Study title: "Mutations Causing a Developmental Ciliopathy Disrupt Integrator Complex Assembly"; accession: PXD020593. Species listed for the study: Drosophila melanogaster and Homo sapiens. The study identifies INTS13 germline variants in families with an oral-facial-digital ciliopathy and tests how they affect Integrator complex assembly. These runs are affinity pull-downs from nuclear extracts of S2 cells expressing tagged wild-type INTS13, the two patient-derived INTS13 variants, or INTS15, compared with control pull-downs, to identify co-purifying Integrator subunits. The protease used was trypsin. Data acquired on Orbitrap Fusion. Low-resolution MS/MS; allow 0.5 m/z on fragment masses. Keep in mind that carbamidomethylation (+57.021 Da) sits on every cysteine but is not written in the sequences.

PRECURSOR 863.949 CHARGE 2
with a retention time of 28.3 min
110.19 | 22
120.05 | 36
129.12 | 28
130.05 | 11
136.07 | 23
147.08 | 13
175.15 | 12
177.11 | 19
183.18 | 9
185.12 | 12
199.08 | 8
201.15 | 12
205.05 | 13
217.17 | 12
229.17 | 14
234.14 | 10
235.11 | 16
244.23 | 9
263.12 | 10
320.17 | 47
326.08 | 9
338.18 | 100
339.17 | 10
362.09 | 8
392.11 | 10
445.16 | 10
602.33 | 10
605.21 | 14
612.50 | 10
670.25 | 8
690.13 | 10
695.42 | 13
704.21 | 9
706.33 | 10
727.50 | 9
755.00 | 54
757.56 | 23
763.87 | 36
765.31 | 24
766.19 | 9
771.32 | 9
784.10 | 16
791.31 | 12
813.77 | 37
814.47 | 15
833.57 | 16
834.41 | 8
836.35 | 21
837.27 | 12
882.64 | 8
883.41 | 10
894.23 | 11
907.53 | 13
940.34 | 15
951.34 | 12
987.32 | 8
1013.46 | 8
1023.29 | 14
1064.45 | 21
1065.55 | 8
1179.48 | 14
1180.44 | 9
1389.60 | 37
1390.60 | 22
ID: SLHPLDIDAYWLQR [0.99]
PTMs: none
Molecular formula: C80H119N21O22
Theoretical neutral mass: 1725.8839 Da
Intensity explained: 46%
Bonds covered: 9 of 13
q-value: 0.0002
Protein match: U5 small nuclear ribonucleoprotein 200 kDa helicase (Brr2, Q9VUV9)
Residues: 262-275
Species: Drosophila melanogaster
Observed mass: 1725.883 Da
Order not shown by the fragments: S1-L2, P4-L5, W11-Q13
Fragment matches:
110.19 | 22 [none]
120.05 | 36 [none]
129.12 | 28 [none]
130.05 | 11 [none]
136.07 | 23 [Y immonium]
147.08 | 13 [none]
175.15 | 12 [y1]
177.11 | 19 [none]
183.18 | 9 [none]
185.12 | 12 [none]
199.08 | 8 [none]
201.15 | 12 [b2]
205.05 | 13 [none]
217.17 | 12 [none]
229.17 | 14 [none]
234.14 | 10 [none]
235.11 | 16 [none]
244.23 | 9 [none]
263.12 | 10 [none]
320.17 | 47 [b3-H2O]
326.08 | 9 [none]
338.18 | 100 [b3]
339.17 | 10 [none]
362.09 | 8 [none]
392.11 | 10 [none]
445.16 | 10 [none]
602.33 | 10 [y4]
605.21 | 14 [none]
612.50 | 10 [none]
670.25 | 8 [none]
690.13 | 10 [none]
695.42 | 13 [y11++]
704.21 | 9 [none]
706.33 | 10 [none]
727.50 | 9 [none]
755.00 | 54 [y12-H2O++]
757.56 | 23 [none]
763.87 | 36 [y12++]
765.31 | 24 [y5]
766.19 | 9 [y5 isotope]
771.32 | 9 [none]
784.10 | 16 [none]
791.31 | 12 [none]
813.77 | 37 [none]
814.47 | 15 [none]
833.57 | 16 [none]
834.41 | 8 [none]
836.35 | 21 [y6]
837.27 | 12 [y6 isotope]
882.64 | 8 [none]
883.41 | 10 [none]
894.23 | 11 [none]
907.53 | 13 [none]
940.34 | 15 [none]
951.34 | 12 [y7]
987.32 | 8 [none]
1013.46 | 8 [none]
1023.29 | 14 [none]
1064.45 | 21 [y8]
1065.55 | 8 [y8 isotope]
1179.48 | 14 [y9]
1180.44 | 9 [y9 isotope]
1389.60 | 37 [y11]
1390.60 | 22 [y11 isotope]